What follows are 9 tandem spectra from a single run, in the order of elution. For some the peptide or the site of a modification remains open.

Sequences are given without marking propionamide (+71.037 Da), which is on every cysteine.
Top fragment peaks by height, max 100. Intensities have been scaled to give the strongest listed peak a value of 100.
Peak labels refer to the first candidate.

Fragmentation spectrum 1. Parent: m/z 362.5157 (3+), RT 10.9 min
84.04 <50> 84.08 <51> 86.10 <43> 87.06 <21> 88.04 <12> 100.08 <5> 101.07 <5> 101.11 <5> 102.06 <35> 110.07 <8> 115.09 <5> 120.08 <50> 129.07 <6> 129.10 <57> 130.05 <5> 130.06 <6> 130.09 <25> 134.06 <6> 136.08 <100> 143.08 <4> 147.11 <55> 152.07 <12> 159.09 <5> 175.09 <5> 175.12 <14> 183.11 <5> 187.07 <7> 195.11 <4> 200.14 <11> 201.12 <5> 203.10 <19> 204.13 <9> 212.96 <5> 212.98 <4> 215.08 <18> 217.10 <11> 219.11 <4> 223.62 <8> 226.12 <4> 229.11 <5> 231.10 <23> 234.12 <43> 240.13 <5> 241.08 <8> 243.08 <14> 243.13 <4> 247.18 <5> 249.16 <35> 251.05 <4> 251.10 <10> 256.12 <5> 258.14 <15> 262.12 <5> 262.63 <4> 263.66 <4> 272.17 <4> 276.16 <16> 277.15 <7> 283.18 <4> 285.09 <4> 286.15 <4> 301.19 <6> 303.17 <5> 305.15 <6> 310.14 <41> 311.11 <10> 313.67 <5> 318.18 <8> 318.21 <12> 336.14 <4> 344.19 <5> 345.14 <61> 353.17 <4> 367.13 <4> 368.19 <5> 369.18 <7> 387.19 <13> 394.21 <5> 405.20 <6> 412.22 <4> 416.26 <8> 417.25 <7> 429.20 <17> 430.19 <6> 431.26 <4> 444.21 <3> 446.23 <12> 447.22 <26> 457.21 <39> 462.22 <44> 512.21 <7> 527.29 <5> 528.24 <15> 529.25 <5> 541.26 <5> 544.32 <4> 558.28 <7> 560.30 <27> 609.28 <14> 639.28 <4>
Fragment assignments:
  147.11 y1
  310.14 y2
  457.21 y3
  229.11 y3++
  528.24 y4
  200.14 b2
  301.19 b3
  558.28 b5
  129.10 y1-H2O
  130.09 y1-NH3
  256.12 y4-NH3++
  639.28 y5-H2O
  183.11 b2-NH3
  283.18 b3-H2O
  412.22 b4-NH3
  541.26 b5-NH3
  101.11 a1
  430.19 int(ATQE)
  84.04 immonium E-H2O
  84.08 immonium K-NH3
  101.07 immonium Q
  102.06 immonium E
  120.08 immonium F
Candidates, best first:
1. KATQEAFM[+31.9898]K	probable, 90%

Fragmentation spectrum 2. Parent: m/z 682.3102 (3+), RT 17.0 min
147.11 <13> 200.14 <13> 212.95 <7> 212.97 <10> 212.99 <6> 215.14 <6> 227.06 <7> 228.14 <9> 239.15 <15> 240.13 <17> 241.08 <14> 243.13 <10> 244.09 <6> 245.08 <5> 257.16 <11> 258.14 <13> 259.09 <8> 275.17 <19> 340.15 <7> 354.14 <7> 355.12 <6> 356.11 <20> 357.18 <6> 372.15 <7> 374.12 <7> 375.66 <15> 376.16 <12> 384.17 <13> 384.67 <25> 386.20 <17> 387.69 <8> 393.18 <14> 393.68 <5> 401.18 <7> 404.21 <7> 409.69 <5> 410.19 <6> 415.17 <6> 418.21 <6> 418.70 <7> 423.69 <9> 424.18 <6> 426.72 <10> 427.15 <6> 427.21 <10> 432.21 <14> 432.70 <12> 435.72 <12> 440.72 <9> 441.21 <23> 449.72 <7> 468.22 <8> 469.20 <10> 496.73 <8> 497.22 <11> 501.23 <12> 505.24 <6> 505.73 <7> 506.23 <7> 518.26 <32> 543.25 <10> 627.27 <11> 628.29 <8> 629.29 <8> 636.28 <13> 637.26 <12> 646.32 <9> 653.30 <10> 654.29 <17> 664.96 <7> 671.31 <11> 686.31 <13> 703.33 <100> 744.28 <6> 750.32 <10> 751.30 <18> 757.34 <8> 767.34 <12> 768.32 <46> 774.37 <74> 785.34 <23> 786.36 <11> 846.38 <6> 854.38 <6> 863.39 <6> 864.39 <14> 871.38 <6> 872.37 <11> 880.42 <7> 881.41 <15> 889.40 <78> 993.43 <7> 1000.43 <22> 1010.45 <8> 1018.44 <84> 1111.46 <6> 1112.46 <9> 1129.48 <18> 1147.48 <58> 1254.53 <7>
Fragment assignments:
  147.11 y1
  275.17 y2
  404.21 y3
  518.26 y4
  646.32 y5
  703.33 y6
  774.37 y7
  387.69 y7++
  889.40 y8
  1018.44 y9
  1147.48 y10
  257.16 b2
  543.25 b5
  671.31 b6
  785.34 b7
  393.18 b7++
  449.72 b8++
  636.28 b11++
  258.14 y2-NH3
  386.20 y3-H2O
  501.23 y4-NH3
  629.29 y5-NH3
  686.31 y6-NH3
  872.37 y8-NH3
  1000.43 y9-H2O
  1129.48 y10-H2O
  239.15 b2-H2O
  240.13 b2-NH3
  468.22 b4-H2O
  469.20 b4-NH3
  653.30 b6-H2O
  654.29 b6-NH3
  767.34 b7-H2O
  768.32 b7-NH3
  384.17 b7-H2O++
  384.67 b7-NH3++
  881.41 b8-NH3
  440.72 b8-H2O++
  441.21 b8-NH3++
  1010.45 b9-NH3
  505.24 b9-H2O++
  505.73 b9-NH3++
  1254.53 b11-NH3
  627.27 b11-H2O++
  200.14 int(NL-CO)
  215.14 int(LE-CO)
  227.06 int(ED-H2O)
  228.14 int(NL)
  241.08 int(EE-H2O)
  243.13 int(LE)
  244.09 int(NE)
  245.08 int(ED)
  259.09 int(EE)
  354.14 int(QNE-H2O)
  356.11 int(EED-H2O)
  372.15 int(QNE)
  374.12 int(EED)
  506.23 b9-NH3++ M+1
Candidates, best first:
1. QKNN[+0.9840]GQNLEEDAGQNEQK	probable, 85%
2. QKN[+0.9840]NGQNLEEDAGQNEQK	outside chance, 10%
The doubt is over which residue is modified.

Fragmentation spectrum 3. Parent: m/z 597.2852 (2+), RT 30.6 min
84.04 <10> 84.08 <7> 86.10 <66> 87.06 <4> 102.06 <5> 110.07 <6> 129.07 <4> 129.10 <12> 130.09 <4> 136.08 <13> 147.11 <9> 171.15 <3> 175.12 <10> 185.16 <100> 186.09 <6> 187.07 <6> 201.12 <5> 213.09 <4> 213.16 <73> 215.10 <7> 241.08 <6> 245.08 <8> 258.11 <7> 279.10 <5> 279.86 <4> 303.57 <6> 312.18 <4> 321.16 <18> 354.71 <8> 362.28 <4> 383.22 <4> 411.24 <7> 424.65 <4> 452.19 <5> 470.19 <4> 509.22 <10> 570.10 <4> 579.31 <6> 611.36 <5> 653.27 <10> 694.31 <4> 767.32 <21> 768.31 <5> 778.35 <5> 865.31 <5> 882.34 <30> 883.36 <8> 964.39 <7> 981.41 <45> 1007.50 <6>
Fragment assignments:
  147.11 y1
  321.16 y2
  452.19 y3
  509.22 y4
  653.27 y6
  767.32 y7
  882.34 y8
  981.41 y9
  213.16 b2
  129.10 y1-H2O
  130.09 y1-NH3
  865.31 y8-NH3
  964.39 y9-NH3
  185.16 a2
  215.10 int(VD)
  84.08 immonium K-NH3
  86.10 immonium L/I
  87.06 immonium N
Candidates, best first:
1. LVVDNGSGMCK	secure, 99%

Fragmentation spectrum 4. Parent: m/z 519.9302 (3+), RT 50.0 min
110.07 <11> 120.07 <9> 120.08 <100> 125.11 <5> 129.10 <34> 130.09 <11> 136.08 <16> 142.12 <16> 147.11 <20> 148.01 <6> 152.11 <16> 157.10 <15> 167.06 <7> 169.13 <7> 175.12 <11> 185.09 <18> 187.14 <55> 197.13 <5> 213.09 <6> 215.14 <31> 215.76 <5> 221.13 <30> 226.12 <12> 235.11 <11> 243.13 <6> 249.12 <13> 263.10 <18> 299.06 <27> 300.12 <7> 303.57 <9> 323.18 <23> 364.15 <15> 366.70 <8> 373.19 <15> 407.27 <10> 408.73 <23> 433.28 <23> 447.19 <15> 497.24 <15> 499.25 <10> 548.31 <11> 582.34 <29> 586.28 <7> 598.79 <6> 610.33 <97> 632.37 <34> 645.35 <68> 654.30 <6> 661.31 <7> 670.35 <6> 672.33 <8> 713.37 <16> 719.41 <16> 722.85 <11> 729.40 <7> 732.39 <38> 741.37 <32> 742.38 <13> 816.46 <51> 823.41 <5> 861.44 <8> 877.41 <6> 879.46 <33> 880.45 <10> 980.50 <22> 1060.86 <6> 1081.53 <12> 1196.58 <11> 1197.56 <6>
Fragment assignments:
  147.11 y1
  433.28 y4
  645.35 y6
  323.18 y6++
  732.39 y7
  366.70 y7++
  879.46 y8
  980.50 y9
  1196.58 y11
  598.79 y11++
  672.33 y12++
  722.85 y13++
  215.14 b2
  129.10 y1-H2O
  130.09 y1-NH3
  197.13 b2-H2O
  661.31 b6-H2O
  187.14 a2
  157.10 int(SP-CO)
  185.09 int(SP)
  213.09 int(PN[+0.9840])
  221.13 int(TF-CO)
  235.11 int(FS)
  249.12 int(TF)
  263.10 int(FD)
  300.12 int(SPN[+0.9840])
  364.15 int(TFD)
  447.19 int(FSPN[+0.9840])
  499.25 int(PN[+0.9840]TGK)
  120.08 immonium F
Candidates, best first:
1. LTFDTTFSPN[+0.9840]TGKK	secure, 99%

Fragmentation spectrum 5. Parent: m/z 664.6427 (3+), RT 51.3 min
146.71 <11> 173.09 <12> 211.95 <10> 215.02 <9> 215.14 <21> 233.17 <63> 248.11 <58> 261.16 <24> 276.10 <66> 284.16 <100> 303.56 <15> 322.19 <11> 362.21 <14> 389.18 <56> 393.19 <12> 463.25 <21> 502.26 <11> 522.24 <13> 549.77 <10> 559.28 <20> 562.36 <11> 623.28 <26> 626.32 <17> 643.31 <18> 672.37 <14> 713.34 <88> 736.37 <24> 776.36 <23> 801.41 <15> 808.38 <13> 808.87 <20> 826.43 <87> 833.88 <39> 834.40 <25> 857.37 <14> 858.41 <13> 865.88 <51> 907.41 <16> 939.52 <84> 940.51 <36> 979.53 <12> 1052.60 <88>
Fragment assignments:
  643.31 y5
  858.41 y7
  215.14 b2
  389.18 b3
  502.26 b4
  559.28 b5
Candidates, best first:
1. LTCIGNGEWSSQPPQCK with an M+2 precursor	uncertain, 40%
2. LTCIGN[+0.9840]GEWSSQPPQCK with an M+1 precursor	outside chance, 25%
The 1 Da shift has two readings: isotope or deamidation.

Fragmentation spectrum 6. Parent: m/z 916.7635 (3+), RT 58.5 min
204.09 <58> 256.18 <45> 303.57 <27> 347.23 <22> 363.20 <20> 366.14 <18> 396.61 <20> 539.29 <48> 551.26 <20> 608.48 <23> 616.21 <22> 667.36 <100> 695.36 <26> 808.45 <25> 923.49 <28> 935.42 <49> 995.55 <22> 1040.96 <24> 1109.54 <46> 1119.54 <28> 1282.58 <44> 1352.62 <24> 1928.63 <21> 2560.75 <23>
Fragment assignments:
  347.23 y3
  695.36 y6
  808.45 y7
  923.49 y8
  1109.54 y10
  1352.62 y12
  1040.96 y19++
  256.18 b2
  539.29 b5
  667.36 b6
  1282.58 b12
Candidates, best first:
1. RVPADQPSNDSDLDQDADLAYNSLK with an M+1 precursor	probable, 90%

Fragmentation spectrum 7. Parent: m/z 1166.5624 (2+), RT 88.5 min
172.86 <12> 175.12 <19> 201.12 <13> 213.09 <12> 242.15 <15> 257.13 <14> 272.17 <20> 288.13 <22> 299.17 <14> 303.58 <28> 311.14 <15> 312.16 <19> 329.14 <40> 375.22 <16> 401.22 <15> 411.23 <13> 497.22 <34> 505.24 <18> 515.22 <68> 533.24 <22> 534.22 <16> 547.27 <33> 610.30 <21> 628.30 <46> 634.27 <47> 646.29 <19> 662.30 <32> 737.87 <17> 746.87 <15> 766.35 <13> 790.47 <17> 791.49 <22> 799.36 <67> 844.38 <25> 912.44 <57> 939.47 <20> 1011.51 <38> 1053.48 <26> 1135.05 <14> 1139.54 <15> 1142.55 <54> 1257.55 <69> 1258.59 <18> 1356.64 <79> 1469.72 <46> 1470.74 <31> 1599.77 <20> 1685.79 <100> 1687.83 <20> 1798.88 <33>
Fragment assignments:
  375.22 y3
  547.27 y5
  662.30 y6
  799.36 y7
  912.44 y8
  1011.51 y9
  1142.55 y10
  1356.64 y12
  1469.72 y13
  1685.79 y15
  1798.88 y16
  533.24 b5
  329.14 b4-H2O
  515.22 b5-H2O
  628.30 b6-H2O
  844.38 b8-H2O
  505.24 a5
  201.12 int(IS)
  288.13 int(TW)
  401.22 int(TWI)
Candidates, best first:
1. SGTTWISEIVDMVLHDGDVEK with an M+1 precursor	secure, 99%

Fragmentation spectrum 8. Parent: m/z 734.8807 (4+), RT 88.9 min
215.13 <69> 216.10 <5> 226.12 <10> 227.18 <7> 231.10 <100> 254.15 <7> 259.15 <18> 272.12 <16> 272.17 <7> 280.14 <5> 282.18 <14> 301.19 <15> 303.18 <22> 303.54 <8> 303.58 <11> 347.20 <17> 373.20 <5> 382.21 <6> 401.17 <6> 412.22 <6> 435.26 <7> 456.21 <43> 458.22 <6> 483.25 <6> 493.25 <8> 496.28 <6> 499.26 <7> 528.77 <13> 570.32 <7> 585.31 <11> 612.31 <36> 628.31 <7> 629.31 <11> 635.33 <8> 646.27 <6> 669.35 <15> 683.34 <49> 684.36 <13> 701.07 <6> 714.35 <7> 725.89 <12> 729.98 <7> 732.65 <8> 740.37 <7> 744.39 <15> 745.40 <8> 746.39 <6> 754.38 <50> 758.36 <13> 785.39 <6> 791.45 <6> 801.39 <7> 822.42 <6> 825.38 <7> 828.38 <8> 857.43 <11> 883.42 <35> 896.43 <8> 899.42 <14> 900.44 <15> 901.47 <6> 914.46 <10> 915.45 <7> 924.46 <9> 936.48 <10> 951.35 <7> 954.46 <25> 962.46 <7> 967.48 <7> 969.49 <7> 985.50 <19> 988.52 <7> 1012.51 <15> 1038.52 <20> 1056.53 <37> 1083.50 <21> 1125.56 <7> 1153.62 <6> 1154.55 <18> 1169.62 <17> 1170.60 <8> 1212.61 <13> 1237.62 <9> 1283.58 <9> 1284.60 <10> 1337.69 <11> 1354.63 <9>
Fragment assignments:
  347.20 y3
  216.10 b3
  801.39 b9
  914.46 b10
  985.50 b11
  1056.53 b12
  967.48 b11-H2O
  1038.52 b12-H2O
  684.36 b15-NH3++
Candidates, best first:
1. GSAGSQLEALAATRALGEMLSVSGCVGATR with an M+2 precursor	outside chance, 25%

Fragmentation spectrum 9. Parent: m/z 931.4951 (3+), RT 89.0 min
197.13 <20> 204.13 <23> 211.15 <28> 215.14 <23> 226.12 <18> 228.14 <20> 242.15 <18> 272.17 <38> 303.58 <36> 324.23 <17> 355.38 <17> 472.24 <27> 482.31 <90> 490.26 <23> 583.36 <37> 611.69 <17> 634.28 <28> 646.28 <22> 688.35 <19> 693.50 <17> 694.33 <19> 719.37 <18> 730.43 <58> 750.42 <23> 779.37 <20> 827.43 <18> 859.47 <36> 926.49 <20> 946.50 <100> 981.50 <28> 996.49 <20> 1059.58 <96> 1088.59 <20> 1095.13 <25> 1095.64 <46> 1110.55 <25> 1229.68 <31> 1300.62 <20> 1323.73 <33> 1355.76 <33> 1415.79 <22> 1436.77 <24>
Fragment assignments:
  272.17 y2
  482.31 y4
  583.36 y5
  730.43 y6
  859.47 y7
  946.50 y8
  1059.58 y9
  1229.68 y11
  694.33 b7
  242.15 int(LGA)
Candidates, best first:
1. GMGSTFIVQGITLGAEGIISEFTPLPR with an M+1 precursor	probable, 90%

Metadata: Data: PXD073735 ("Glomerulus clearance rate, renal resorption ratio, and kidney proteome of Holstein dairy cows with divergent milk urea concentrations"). The sample was obtained from Bos taurus. Conditions of this sample: strain: German Holstein; material: kidney cortex and medulla; medium: total mixed ration, 15% crude protein. Cleaved with trypsin. Instrument | Q Exactive HF.